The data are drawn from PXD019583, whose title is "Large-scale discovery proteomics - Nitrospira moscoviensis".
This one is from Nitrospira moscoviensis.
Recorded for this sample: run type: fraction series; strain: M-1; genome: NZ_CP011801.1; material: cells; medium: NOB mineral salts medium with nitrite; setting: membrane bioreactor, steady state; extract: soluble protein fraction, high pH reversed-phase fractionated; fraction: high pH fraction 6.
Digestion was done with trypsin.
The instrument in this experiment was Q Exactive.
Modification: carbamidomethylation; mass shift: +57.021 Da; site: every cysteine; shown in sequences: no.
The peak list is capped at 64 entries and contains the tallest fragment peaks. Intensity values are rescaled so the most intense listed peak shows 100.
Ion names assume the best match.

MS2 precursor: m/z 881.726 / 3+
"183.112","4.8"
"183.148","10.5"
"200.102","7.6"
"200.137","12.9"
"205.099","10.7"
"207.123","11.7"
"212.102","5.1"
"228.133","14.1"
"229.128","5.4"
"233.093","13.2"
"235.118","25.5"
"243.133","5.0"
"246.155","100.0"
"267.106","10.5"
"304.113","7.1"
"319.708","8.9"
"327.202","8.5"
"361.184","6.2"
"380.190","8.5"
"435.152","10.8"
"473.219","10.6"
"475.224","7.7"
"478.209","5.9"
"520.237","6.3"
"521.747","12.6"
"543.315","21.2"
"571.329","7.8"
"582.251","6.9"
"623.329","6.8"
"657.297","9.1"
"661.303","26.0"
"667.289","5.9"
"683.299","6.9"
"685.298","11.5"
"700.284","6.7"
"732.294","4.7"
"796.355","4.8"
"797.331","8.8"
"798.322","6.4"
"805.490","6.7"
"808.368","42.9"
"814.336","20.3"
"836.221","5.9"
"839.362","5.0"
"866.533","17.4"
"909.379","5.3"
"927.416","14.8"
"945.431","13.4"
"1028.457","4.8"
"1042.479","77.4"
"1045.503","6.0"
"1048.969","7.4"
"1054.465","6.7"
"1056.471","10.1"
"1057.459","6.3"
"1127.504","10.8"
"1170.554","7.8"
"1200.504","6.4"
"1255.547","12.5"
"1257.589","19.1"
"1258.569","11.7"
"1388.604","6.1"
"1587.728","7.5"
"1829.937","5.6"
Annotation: {"y2": 246.155, "y3": 361.184, "y4": 475.224, "y5": 661.303, "y6": 808.368, "y7": 945.431, "y7++": 473.219, "y8": 1042.479, "y8++": 521.747, "y9": 1170.554, "y10": 1257.589, "y11": 1388.604, "y13": 1587.728, "b2": 233.093, "b4": 435.152, "b6": 685.298, "b7": 814.336, "b8": 927.416, "b9": 1056.471, "b10": 1127.504, "b11": 1255.547, "y2-NH3": 229.128, "b6-H2O": 667.289, "a2": 205.099, "a6": 657.297, "AQ internal": 200.102, "PH-CO internal": 207.123, "PH internal": 235.118, "EL internal": 243.133, "HE internal": 267.106, "TSD internal": 304.113, "LHE internal": 380.190, "PHFWND internal": 797.331}
Peptide: MTSDLHELEAQMSQPHFWNDAR
Probability correct: 99%
Could also be: nothing close
Modified residues: none
Elemental formula: C113H167N33O37S2
Monoisotopic mass: 2642.1642 Da
Intensity explained: 70%
Cleavages seen: 17 of 21
From protein: Peptide chain release factor 2 (prfB, A0A0K2GCL6)
Residues: 26-47
Organism: Nitrospira moscoviensis
Order not shown by the fragments: M1-T2, S3-D4, L5-H6, A21-R22